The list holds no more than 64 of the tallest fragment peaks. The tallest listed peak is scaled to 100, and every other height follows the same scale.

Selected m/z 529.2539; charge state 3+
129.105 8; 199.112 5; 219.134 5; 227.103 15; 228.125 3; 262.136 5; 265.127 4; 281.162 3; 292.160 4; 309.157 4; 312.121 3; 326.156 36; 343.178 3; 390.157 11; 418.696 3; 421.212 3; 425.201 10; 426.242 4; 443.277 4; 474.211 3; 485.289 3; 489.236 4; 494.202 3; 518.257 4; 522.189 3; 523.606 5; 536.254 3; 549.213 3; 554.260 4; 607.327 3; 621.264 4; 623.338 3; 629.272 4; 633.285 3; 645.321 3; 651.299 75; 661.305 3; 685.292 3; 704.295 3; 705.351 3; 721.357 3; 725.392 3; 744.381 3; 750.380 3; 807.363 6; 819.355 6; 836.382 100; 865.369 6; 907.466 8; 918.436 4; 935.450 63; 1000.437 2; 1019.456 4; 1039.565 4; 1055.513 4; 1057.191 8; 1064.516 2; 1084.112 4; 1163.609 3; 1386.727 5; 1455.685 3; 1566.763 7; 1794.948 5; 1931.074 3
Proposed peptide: KSVQYDDVPEYKD (firm)
Elemental formula: C70H104N16O26 | Intensity explained: 70% | Bonds covered: 7 of 12 | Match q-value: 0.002 | Species: Homo sapiens | Neutral mass: 1584.740 Da
Assigned peaks:
mz,ion
199.112,b2-NH3
227.103,internal PE
262.136,y2
326.156,y5^2+
418.696,b7^2+
421.212,internal EYK
425.201,y3
426.242,b4-NH3
443.277,b4
489.236,internal VPEY
518.257,internal PEYK
522.189,internal QYDD
536.254,y4-H2O
554.260,y4
633.285,y5-H2O
651.299,y5
721.357,b6
750.380,y6
819.355,b7-NH3
836.382,b7
865.369,y7
907.466,a8
918.436,b8-NH3
935.450,b8

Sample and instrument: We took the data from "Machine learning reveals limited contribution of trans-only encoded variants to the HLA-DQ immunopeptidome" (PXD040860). The specimen is from Homo sapiens. These are peptides measured without any protease digest. Spectrometer: TripleTOF 5600.